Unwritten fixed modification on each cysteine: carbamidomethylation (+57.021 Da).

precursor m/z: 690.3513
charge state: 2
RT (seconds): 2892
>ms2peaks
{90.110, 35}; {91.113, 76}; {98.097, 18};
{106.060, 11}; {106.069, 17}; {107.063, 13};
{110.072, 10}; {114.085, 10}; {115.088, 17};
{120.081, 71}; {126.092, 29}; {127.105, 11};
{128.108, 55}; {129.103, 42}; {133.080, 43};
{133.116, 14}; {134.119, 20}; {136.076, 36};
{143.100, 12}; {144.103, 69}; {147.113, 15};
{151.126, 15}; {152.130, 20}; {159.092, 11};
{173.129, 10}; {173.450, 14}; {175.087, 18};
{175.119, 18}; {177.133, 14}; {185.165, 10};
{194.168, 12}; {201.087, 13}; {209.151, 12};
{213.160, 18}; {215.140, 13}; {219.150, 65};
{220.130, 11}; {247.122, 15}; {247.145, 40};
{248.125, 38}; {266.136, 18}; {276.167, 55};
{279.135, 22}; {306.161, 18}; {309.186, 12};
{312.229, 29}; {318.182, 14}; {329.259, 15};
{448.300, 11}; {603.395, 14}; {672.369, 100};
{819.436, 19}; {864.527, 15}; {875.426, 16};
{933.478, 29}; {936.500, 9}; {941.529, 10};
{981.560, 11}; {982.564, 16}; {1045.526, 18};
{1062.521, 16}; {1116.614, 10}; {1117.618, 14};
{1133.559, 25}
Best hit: VFAENFPIADTR
Conf.: very high
Runners-up: none close
Formula: C63H94N16O19 | Precursor mass error: -0.0 ppm | Intensity explained: 30% | Bond coverage: 7 of 11 | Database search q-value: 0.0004 | Order not shown by the fragments: V1-F2, P7-D10
Matched peaks: 175.119 (y1+) | 276.167 (y2+) | 672.369 (y6+) | 819.436 (y7+) | 933.478 (y8+) | 1062.521 (y9+) | 1133.559 (y10+) | 247.145 (b2+) | 318.182 (b3+) | 219.150 (a2+) | 120.081 (Imm-F)

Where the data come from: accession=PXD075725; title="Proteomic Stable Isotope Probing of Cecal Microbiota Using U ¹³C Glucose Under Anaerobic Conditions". Recorded for this sample: organism: mouse cecal microbiota; treatment: 100% U-13C glucose labelling; medium: deoxygenated M9 medium with 0.3 g/L sodium thioglycolate; setting: anaerobic incubation. Digestion protease: trypsin. Peptides were fragmented with HCD and the spectra were recorded on Orbitrap Fusion Lumos.